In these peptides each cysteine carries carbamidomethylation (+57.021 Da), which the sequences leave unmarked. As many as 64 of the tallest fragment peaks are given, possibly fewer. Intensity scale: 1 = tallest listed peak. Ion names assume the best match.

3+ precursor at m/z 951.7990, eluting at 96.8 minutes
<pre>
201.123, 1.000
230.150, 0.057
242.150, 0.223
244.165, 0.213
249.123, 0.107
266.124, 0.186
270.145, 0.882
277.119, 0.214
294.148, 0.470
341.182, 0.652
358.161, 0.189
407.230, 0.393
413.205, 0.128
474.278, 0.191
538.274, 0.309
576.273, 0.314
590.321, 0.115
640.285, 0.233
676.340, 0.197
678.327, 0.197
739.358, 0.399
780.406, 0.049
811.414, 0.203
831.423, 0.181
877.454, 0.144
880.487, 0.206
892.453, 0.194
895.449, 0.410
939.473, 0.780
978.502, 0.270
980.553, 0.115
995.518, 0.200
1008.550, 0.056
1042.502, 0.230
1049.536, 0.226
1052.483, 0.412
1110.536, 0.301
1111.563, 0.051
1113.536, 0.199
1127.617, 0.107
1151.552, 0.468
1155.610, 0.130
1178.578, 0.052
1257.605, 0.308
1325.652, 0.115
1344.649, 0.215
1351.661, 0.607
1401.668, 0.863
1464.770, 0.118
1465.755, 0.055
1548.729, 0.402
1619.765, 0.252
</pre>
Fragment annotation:
294.148	y2 +M(ox)K
407.230	y3 +L
538.274	y4 +M
780.406	y6 +EL
1042.502	y8 +FD
1113.536	y9 +A
201.123	b2 +TV
811.414	b7
939.473	b8 +Q
1351.661	b12
676.340	b12 2+
1464.770	b13 +I
230.150	y2-CH4SO
277.119	y2-NH3
474.278	y4-CH4SO
978.502	y8-CH4SO
1049.536	y9-CH4SO
1178.578	y10-CH4SO
1325.652	y11-CH4SO
358.161	internal DEL
413.205	internal PSID
Proposed sequence: TVVCTIHQPSIDIFEAFDELMLM(ox)K - 0.90
Formula: C127H201N29O39S3
Theoretical neutral mass: 2852.3799 Da
Share of listed intensity explained: 41%
Bond coverage: 11 of 23
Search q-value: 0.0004
Order not fixed by the main ion series: T1-V2, V3-H7, P9-D12, F14-E15, F17-D18, E19-L20, M23-K24

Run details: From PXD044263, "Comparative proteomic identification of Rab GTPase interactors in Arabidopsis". The origin of the sample is Arabidopsis thaliana. Experimental condition: strain: Col-0; material: roots; treatment: naphthyl acetic acid; dose: 5 µM; time: 3 days after treatment (17 days growth); medium: 0.3x Murashige and Skoog, 1% sucrose, liquid; extract: anti-GFP co-immunoprecipitation of crosslinked microsomes. The sample was digested using trypsin. The spectra were recorded on Q Exactive.